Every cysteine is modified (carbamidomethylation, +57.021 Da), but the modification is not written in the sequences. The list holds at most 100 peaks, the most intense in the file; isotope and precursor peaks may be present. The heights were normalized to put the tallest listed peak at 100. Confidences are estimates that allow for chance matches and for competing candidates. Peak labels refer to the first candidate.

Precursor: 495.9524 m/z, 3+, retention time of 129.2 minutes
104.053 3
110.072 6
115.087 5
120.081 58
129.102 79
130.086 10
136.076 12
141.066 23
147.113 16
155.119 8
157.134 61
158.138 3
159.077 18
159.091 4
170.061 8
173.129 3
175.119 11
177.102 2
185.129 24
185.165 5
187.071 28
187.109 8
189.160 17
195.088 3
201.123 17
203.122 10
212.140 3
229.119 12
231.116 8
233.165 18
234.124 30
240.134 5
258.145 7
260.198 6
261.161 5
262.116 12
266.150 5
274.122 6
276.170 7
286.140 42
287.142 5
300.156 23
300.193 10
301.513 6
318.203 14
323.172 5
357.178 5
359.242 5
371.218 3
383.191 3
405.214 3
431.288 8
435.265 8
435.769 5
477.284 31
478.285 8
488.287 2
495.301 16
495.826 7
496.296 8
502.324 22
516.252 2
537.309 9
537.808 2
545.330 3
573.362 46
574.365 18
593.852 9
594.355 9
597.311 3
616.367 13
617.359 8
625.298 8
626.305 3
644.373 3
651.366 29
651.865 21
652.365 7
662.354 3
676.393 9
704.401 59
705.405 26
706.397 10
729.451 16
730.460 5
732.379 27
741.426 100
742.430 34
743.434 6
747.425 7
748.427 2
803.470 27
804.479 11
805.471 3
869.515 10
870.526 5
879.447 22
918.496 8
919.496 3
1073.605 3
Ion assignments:
F immonium: 120.081
a2: 157.134
a2 M+1: 158.138
y1: 175.119
b2: 185.129
int(DLG): 286.140
int(DLG) M+1: 287.142
b3: 300.156
int(GVEA): 357.178
y3: 359.242
y7^2: 371.218
int(PGVE): 383.191
y8^2: 435.265
y8^2 M+1: 435.769
y4: 488.287
y10^2: 537.309
y10^2 M+1: 537.808
y11^2: 593.852
y11^2 M+1: 594.355
y6: 644.373
y12^2: 651.366
y12^2 M+1: 651.865
y12^2 M+2: 652.365
y7: 741.426
y7 M+1: 742.430
y7 M+2: 743.434
y8: 869.515
y8 M+1: 870.526
y10: 1073.605
Sequence: ALDLGFKPGVEAIR 0.99
Mods: none
Bond coverage: 9 of 13
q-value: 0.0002
Observed mass: 1484.835 Da
Cleavage: one end was not made by the enzyme

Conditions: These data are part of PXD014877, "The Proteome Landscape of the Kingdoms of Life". Conditions of this sample: organism: Gallus gallus; fraction: high-pH fraction 7. The digestion used trypsin. Mass spectrometer: Q Exactive. Fragmentation method: HCD.